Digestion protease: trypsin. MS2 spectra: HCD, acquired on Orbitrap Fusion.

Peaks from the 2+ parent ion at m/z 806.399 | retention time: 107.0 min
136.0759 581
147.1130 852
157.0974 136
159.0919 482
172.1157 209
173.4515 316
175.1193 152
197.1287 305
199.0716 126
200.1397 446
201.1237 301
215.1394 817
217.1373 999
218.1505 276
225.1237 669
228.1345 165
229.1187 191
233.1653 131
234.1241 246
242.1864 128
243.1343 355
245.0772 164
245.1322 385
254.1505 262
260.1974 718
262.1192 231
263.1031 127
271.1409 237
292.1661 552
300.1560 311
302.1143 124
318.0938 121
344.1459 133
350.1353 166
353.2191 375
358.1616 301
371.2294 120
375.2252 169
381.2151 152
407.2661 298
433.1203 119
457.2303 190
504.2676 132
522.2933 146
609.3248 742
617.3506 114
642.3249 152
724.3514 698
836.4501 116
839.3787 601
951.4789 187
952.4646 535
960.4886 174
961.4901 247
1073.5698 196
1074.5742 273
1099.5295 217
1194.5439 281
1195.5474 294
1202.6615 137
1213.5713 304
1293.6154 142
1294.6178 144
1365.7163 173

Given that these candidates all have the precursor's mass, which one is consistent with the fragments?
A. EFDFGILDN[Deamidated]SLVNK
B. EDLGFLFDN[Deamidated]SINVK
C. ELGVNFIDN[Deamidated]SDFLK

It's C: ELGVNFIDN[Deamidated]SDFLK.

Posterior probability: 0.99
Explained peaks:
  147.1130 y1
  157.0974 int GV
  201.1237 int ID-CO
  215.1394 a2
  225.1237 b2-H2O
  229.1187 int ID
  234.1241 int NF-CO
  242.1864 y2-H2O
  243.1343 b2
  260.1974 y2
  262.1192 int NF
  263.1031 int DF
  271.1409 int GVN
  300.1560 b3
  318.0938 int DN[Deamidated]S
  344.1459 int IDN[Deamidated]
  350.1353 int SDF
  381.2151 b4-H2O
  407.2661 y3
  433.1203 int DN[Deamidated]SD
  522.2933 y4
  609.3248 y5
  642.3249 b6-H2O
  724.3514 y6
  839.3787 y7
  952.4646 y8
  1099.5295 y9
  1213.5713 y10